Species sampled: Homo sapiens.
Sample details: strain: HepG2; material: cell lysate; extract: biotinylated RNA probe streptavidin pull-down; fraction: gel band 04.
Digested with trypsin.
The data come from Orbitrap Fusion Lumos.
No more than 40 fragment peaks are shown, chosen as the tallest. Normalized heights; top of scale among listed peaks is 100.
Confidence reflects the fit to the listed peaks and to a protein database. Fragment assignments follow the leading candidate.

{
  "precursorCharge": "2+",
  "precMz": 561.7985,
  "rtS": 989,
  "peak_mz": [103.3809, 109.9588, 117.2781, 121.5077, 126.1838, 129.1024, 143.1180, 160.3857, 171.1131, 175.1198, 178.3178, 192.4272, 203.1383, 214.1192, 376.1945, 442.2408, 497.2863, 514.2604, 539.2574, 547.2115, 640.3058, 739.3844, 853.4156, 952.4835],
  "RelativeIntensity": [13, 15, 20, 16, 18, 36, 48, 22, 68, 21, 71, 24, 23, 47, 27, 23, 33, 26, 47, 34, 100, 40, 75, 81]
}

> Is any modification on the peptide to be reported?
No, there is none to report.

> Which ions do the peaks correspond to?
ion	m/z
y5	640.3058
y8	952.4835
y7	853.4156
b2	171.1131
a2	143.1180
VN internal	214.1192
y4	539.2574
y3	376.1945
y1	175.1198

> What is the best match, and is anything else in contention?
AVVNVTYSNR
Assignment confidence: almost certain

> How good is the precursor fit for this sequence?
Theory gives m/z 561.7987; the error is then -0.4 ppm.